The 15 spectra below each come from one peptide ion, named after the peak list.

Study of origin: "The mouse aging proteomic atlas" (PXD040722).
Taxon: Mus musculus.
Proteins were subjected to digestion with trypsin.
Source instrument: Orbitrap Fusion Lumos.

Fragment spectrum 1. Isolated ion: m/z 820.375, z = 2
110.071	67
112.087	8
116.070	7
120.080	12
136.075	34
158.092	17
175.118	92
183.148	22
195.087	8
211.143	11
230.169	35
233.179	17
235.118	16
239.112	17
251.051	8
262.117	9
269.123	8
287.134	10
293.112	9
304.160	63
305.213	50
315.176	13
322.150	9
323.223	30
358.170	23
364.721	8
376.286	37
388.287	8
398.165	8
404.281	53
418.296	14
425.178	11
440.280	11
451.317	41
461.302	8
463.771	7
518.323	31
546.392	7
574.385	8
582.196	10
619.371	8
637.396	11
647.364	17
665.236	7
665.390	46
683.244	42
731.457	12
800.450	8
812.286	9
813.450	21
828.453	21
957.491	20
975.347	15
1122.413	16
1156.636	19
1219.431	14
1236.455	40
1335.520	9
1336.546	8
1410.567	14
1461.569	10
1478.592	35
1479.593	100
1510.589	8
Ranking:
- [+304.2071]-VNFYETC[+45.9877]EER	0.90
Marked peaks: [(112.087, "Imm-R-17"), (120.080, "Imm-F"), (136.075, "Imm-Y"), (158.092, "y1-17"), (175.118, "y1"), (251.051, "internal-TC[+45.9877]"), (262.117, "internal-NF"), (287.134, "y2-17"), (293.112, "internal-YE"), (304.160, "y2"), (305.213, "whole tag"), (376.286, "a1"), (404.281, "b1"), (425.178, "internal-NFY"), (518.323, "b2"), (582.196, "y4"), (637.396, "a3"), (665.236, "y5-18"), (665.390, "b3"), (683.244, "y5"), (812.286, "y6"), (828.453, "b4"), (957.491, "b5"), (975.347, "y7"), (1122.413, "y8"), (1219.431, "y9-17"), (1236.455, "y9")]

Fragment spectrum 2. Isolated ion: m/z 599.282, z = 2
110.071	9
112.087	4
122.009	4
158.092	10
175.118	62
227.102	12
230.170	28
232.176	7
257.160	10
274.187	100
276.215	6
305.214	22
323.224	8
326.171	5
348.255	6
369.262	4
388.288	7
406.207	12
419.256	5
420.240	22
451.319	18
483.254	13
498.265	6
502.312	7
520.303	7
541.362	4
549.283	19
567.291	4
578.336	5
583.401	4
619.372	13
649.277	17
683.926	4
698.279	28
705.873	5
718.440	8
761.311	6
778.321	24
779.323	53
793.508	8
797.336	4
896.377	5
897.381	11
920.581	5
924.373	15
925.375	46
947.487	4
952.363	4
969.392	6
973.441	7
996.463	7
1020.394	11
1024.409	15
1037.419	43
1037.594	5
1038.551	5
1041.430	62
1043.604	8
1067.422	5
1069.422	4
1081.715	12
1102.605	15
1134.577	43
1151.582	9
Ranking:
- [+304.2071]-DEC[+45.9877]PEVR	0.90
Marked peaks: [(112.087, "Imm-R-17"), (158.092, "y1-17"), (175.118, "y1"), (257.160, "y2-17"), (274.187, "y2"), (305.214, "whole tag"), (326.171, "internal-PEV"), (420.240, "b1"), (483.254, "y4-17"), (549.283, "b2"), (649.277, "y5"), (698.279, "b3"), (778.321, "y6"), (896.377, "a5"), (924.373, "b5")]

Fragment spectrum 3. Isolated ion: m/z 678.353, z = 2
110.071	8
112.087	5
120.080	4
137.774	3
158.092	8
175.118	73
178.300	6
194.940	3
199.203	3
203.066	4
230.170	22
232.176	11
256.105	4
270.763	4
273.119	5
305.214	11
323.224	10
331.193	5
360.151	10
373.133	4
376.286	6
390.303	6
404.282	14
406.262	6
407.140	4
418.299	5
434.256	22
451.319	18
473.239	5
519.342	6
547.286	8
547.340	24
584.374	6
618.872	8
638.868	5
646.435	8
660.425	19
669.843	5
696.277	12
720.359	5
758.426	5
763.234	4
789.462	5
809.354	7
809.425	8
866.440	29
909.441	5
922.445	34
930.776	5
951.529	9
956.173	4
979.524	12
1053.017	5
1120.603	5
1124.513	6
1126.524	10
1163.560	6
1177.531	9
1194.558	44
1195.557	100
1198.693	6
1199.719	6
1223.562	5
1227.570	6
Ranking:
- [+304.2071]-ELLC[+45.9877]GLSDR	0.90
Marked peaks: [(112.087, "Imm-R-17"), (158.092, "y1-17"), (175.118, "y1"), (203.066, "internal-SD"), (273.119, "y2-17"), (305.214, "whole tag"), (360.151, "y3-17"), (406.262, "a1"), (407.140, "internal-C[+45.9877]GLS"), (434.256, "b1"), (519.342, "a2"), (547.286, "y5"), (547.340, "b2"), (660.425, "b3"), (669.843, "parent-17^2"), (696.277, "y6"), (809.354, "y7"), (809.425, "b4"), (866.440, "b5"), (922.445, "y8"), (951.529, "a6"), (979.524, "b6")]

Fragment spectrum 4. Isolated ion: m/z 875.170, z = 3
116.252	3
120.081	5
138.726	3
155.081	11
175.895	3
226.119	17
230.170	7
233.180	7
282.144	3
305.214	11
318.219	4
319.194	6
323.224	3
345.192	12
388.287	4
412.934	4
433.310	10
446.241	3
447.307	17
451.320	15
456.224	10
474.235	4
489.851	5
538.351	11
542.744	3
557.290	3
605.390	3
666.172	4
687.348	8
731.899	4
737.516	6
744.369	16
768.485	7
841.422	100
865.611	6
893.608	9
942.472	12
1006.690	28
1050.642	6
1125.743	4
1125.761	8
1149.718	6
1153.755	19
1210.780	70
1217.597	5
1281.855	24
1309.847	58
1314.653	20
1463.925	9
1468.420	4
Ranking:
- [+304.2071]-K[+304.2071]GVLFGVPGAFTPGC[+45.9877]SK[+304.2071]	0.90
Marked peaks: [(120.081, "Imm-F"), (155.081, "internal-PG"), (226.119, "internal-PGA"), (305.214, "whole tag"), (433.310, "y1-18"), (447.307, "b3^2"), (451.320, "y1"), (474.235, "internal-PGAFT"), (538.351, "y2"), (687.348, "y3"), (737.516, "b1"), (744.369, "y4"), (841.422, "y5"), (865.611, "a3"), (893.608, "b3"), (942.472, "y6"), (1006.690, "b4"), (1125.761, "a5"), (1153.755, "b5"), (1210.780, "b6"), (1217.597, "y9"), (1281.855, "a7"), (1309.847, "b7"), (1314.653, "y10"), (1463.925, "b9")]

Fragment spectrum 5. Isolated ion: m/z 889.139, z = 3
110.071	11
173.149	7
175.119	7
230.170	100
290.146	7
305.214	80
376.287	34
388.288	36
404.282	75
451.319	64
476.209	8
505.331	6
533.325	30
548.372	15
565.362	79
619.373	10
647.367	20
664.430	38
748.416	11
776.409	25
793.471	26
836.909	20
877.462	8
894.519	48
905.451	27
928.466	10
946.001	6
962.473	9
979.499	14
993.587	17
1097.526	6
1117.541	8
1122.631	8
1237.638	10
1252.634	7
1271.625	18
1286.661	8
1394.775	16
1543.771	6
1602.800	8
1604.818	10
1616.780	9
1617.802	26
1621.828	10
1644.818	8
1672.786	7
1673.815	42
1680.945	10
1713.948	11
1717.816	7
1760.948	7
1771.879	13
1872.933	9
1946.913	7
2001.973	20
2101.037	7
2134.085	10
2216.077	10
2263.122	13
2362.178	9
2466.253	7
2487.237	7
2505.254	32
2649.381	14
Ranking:
- [+304.2071]-VENEEGK[+304.2071]C[+45.9877]EVTEVNK[+304.2071]	0.90
Marked peaks: [(305.214, "whole tag"), (376.287, "a1"), (404.282, "b1"), (451.319, "y1"), (505.331, "a2"), (533.325, "b2"), (565.362, "y2"), (619.373, "a3"), (647.367, "b3"), (664.430, "y3"), (748.416, "a4"), (776.409, "b4"), (793.471, "y4"), (836.909, "b9^2"), (877.462, "a5"), (894.519, "y5"), (905.451, "b5"), (962.473, "b6"), (993.587, "y6"), (1122.631, "y7"), (1271.625, "y8"), (1394.775, "b7"), (1543.771, "b8"), (1760.948, "y10"), (1771.879, "b10"), (1872.933, "b11"), (2001.973, "b12"), (2101.037, "b13")]

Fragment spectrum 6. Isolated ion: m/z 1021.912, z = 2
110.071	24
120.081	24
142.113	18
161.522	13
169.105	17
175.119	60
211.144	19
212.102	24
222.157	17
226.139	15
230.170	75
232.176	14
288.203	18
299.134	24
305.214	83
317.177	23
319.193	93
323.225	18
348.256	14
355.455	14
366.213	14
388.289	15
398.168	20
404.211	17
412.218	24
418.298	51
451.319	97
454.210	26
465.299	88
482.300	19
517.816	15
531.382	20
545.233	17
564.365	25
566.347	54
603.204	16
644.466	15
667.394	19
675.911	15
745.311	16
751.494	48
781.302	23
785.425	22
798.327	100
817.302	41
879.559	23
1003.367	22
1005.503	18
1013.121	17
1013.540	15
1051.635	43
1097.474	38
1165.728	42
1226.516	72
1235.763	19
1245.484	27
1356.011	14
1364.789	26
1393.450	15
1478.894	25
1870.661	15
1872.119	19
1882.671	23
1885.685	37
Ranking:
- [+304.2071]-C[+45.9877]C[+45.9877]VDEGLEPTC[+45.9877]FER	0.90
Marked peaks: [(120.081, "Imm-F"), (175.119, "y1"), (305.214, "whole tag"), (454.210, "b1"), (603.204, "b2"), (781.302, "y6-17"), (798.327, "y6"), (817.302, "b4"), (1003.367, "b6"), (1097.474, "y9"), (1226.516, "y10"), (1245.484, "b8")]

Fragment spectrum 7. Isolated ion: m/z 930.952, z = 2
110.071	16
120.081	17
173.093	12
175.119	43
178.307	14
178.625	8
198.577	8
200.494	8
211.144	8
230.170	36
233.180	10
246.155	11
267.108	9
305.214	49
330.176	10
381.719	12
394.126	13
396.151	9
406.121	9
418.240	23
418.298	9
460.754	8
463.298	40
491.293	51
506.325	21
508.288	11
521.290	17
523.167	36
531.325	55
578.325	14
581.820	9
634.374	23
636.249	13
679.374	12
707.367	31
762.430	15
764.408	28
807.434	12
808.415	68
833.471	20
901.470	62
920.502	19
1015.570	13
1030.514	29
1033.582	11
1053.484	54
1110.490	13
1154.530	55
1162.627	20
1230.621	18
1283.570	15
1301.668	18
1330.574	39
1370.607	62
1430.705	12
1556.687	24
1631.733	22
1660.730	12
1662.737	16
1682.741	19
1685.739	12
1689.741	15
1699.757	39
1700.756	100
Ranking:
- [+304.2071]-WSETPC[+45.9877]FEIATAR	0.90
Marked peaks: [(120.081, "Imm-F"), (173.093, "internal-AT"), (175.119, "y1"), (246.155, "y2"), (305.214, "whole tag"), (330.176, "y3-17"), (394.126, "internal-PC[+45.9877]F"), (418.240, "y4"), (463.298, "a1"), (491.293, "b1"), (523.167, "internal-PC[+45.9877]FE"), (531.325, "y5"), (578.325, "b2"), (636.249, "internal-PC[+45.9877]FEI"), (679.374, "a3"), (707.367, "b3"), (807.434, "y7"), (808.415, "b4"), (1053.484, "y9"), (1154.530, "y10"), (1283.570, "y11"), (1330.574, "b8"), (1370.607, "y12")]

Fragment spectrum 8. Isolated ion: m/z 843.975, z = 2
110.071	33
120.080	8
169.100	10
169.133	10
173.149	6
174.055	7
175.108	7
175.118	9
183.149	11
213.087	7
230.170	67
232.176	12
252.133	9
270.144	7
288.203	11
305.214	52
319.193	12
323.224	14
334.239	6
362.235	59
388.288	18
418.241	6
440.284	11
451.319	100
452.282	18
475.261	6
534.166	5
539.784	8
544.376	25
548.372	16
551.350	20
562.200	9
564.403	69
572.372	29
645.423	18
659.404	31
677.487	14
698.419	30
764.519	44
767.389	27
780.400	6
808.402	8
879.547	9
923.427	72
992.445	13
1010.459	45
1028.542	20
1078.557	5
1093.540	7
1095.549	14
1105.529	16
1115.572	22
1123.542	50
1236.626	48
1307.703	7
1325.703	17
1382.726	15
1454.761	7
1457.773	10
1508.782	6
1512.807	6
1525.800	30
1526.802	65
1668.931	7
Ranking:
- [+304.2071]-GPLSC[+45.9877]DSILK[+304.2071]	0.90
Marked peaks: [(305.214, "whole tag"), (334.239, "a1"), (362.235, "b1"), (451.319, "y1"), (544.376, "a3"), (562.200, "internal-PLSC[+45.9877]D"), (564.403, "y2"), (572.372, "b3"), (659.404, "b4"), (677.487, "y3"), (764.519, "y4"), (780.400, "a5"), (808.402, "b5"), (879.547, "y5"), (923.427, "b6"), (992.445, "b7-18"), (1010.459, "b7"), (1028.542, "y6"), (1095.549, "a8"), (1105.529, "b8-18"), (1115.572, "y7"), (1123.542, "b8"), (1236.626, "b9"), (1307.703, "y9-18"), (1325.703, "y9")]

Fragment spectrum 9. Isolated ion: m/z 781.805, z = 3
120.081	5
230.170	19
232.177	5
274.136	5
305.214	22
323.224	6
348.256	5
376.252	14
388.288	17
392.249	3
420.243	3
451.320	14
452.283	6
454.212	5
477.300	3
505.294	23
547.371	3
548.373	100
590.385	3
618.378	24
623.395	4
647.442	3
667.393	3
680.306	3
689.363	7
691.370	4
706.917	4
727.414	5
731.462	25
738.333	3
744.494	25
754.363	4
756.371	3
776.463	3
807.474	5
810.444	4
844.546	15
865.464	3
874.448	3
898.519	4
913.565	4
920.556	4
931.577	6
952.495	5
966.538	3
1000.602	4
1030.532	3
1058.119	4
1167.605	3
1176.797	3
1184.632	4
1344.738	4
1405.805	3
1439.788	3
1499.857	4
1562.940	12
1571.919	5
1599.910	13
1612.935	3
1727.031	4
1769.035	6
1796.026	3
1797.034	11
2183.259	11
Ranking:
- [+304.2071]-AEILLSSC[+45.9877]K[+304.2071]PVPK[+304.2071]	0.90
Marked peaks: [(305.214, "whole tag"), (348.256, "a1"), (376.252, "b1"), (451.320, "y1"), (477.300, "a2"), (505.294, "b2"), (548.373, "y2"), (590.385, "a3"), (618.378, "b3"), (647.442, "y3"), (706.917, "y7^2"), (731.462, "b4"), (744.494, "y4"), (756.371, "internal-SSC[+45.9877]K[+304.2071]"), (844.546, "b5"), (898.519, "b11^2"), (913.565, "b6-18"), (931.577, "b6"), (1000.602, "b7-18"), (1167.605, "b8"), (1176.797, "y5"), (1499.857, "y8"), (1571.919, "a9"), (1599.910, "b9"), (1612.935, "y9"), (1796.026, "b11")]

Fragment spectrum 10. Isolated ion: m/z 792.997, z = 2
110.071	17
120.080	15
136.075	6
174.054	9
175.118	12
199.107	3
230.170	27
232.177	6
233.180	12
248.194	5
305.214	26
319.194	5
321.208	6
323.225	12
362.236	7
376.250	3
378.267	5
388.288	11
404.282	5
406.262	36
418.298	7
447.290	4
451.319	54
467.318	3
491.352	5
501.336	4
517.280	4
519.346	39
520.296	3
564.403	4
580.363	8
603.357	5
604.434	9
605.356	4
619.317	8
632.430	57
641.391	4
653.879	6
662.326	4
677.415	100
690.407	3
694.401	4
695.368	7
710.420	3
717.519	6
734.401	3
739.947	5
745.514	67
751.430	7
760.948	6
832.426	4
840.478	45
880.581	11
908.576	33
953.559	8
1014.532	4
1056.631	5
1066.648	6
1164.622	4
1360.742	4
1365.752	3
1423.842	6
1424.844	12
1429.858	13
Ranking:
- (tmtpro)-TLLLYPEK(tmtpro)	0.99
Marked peaks: [(136.075, "Imm-Y"), (305.214, "whole tag"), (378.267, "a1"), (406.262, "b1"), (451.319, "y1"), (491.352, "a2"), (501.336, "b2-18"), (519.346, "b2"), (580.363, "y2"), (604.434, "a3"), (632.430, "b3"), (677.415, "y3"), (717.519, "a4"), (745.514, "b4"), (840.478, "y4"), (880.581, "a5"), (908.576, "b5"), (953.559, "y5"), (1066.648, "y6")]

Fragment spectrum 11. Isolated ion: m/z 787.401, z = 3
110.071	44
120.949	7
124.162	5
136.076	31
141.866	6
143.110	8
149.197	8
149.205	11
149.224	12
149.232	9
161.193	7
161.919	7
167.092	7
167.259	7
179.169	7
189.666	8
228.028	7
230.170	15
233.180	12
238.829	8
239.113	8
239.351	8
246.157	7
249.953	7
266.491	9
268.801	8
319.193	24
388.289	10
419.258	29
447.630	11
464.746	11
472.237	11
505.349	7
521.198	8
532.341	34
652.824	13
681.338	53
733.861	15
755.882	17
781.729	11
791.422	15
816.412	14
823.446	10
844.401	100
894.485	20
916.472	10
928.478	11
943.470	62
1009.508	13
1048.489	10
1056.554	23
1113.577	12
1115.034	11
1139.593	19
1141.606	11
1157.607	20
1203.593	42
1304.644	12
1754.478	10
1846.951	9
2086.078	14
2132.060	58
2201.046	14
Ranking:
- [+304.2071]-NIC[+45.9877]YVITHGDAK[+304.2071]DQE	0.90
Marked peaks: [(110.071, "Imm-H"), (136.076, "Imm-Y"), (239.113, "internal-TH"), (419.258, "b1"), (532.341, "b2"), (652.824, "y9^2"), (681.338, "b3"), (733.861, "b10^2"), (781.729, "parent-17^3"), (816.412, "a4"), (823.446, "y4"), (844.401, "b4"), (894.485, "y5"), (943.470, "b5"), (1009.508, "y6"), (1056.554, "b6"), (1139.593, "b7-18"), (1157.607, "b7"), (1203.593, "y8"), (1304.644, "y9")]

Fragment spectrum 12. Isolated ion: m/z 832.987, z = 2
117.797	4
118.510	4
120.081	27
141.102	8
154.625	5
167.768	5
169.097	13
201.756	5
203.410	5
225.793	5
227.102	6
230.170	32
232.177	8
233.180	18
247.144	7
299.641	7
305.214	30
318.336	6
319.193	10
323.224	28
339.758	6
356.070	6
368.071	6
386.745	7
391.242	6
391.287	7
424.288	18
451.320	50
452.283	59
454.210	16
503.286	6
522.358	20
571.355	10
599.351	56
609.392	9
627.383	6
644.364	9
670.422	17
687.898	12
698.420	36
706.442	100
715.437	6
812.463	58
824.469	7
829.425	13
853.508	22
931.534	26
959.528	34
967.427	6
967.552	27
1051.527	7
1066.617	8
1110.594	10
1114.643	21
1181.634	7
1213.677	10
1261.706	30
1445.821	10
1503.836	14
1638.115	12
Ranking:
- (tmtpro)-FFVNFPSAK(tmtpro)	0.99
Marked peaks: [(120.081, "Imm-F"), (247.144, "internal-FV"), (305.214, "whole tag"), (424.288, "a1"), (451.320, "y1"), (452.283, "b1"), (522.358, "y2"), (571.355, "a2"), (599.351, "b2"), (609.392, "y3"), (670.422, "a3"), (698.420, "b3"), (706.442, "y4"), (812.463, "b4"), (824.469, "parent-17^2"), (853.508, "y5"), (931.534, "a5"), (959.528, "b5"), (967.552, "y6"), (1066.617, "y7")]

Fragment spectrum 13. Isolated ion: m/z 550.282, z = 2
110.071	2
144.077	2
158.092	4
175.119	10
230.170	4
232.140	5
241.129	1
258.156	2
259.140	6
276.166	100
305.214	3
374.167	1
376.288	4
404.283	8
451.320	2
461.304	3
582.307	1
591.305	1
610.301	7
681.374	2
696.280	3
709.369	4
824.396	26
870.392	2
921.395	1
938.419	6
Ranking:
- [+304.2071]-VGC[+45.9877]VDTR	0.90
Marked peaks: [(158.092, "y1-17"), (175.119, "y1"), (258.156, "y2-18"), (259.140, "y2-17"), (276.166, "y2"), (305.214, "whole tag"), (374.167, "y3-17"), (376.288, "a1"), (404.283, "b1"), (461.304, "b2"), (582.307, "a3"), (610.301, "b3"), (681.374, "a4"), (696.280, "y6"), (709.369, "b4"), (824.396, "b5")]

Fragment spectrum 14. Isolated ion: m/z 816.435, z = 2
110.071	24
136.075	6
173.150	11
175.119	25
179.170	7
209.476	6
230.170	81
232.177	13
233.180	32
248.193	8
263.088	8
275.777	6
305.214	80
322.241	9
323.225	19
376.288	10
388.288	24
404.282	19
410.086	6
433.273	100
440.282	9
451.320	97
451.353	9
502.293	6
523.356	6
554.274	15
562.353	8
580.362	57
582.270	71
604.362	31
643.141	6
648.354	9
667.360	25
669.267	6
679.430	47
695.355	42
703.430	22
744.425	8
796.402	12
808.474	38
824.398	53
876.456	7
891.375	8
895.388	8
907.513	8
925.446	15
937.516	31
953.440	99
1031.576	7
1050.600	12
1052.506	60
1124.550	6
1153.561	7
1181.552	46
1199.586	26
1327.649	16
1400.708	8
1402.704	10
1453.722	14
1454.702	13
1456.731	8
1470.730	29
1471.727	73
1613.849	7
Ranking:
- [+304.2071]-QC[+45.9877]IEEVEK[+304.2071]	0.90
Marked peaks: [(263.088, "internal-C[+45.9877]I"), (305.214, "whole tag"), (433.273, "b1"), (451.320, "y1"), (554.274, "a2"), (562.353, "y2-18"), (580.362, "y2"), (582.270, "b2"), (667.360, "a3"), (679.430, "y3"), (695.355, "b3"), (796.402, "a4"), (808.474, "y4"), (824.398, "b4"), (925.446, "a5"), (937.516, "y5"), (953.440, "b5"), (1050.600, "y6"), (1052.506, "b6"), (1153.561, "a7"), (1181.552, "b7"), (1199.586, "y7")]

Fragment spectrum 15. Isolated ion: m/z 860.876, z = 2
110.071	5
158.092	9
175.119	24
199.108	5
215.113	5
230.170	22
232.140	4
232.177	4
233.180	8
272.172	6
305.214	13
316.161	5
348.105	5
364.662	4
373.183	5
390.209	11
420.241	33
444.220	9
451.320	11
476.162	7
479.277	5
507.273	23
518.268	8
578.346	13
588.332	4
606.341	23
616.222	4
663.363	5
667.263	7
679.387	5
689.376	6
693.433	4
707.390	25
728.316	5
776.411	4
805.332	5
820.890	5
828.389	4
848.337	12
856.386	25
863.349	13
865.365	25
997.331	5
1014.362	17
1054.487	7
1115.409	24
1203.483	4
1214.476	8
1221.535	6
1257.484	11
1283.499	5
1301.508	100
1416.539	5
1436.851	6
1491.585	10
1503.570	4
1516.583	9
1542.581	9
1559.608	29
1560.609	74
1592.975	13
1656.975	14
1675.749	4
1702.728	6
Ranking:
- [+304.2071]-DSVTC[+45.9877]PTC[+45.9877]QGTGR	0.90
Marked peaks: [(158.092, "y1-17"), (175.119, "y1"), (199.108, "internal-PT"), (215.113, "y2-17"), (232.140, "y2"), (305.214, "whole tag"), (316.161, "y3-17"), (348.105, "internal-TC[+45.9877]P"), (373.183, "y4-17"), (390.209, "y4"), (420.241, "b1"), (476.162, "internal-PTC[+45.9877]Q"), (479.277, "a2"), (507.273, "b2"), (518.268, "y5"), (578.346, "a3"), (588.332, "b3-18"), (606.341, "b3"), (667.263, "y6"), (689.376, "b4-18"), (707.390, "b4"), (828.389, "a5"), (848.337, "y8-17"), (856.386, "b5"), (865.365, "y8"), (997.331, "y9-17"), (1014.362, "y9"), (1054.487, "b7"), (1115.409, "y10"), (1203.483, "b8"), (1214.476, "y11"), (1283.499, "y12-18"), (1301.508, "y12")]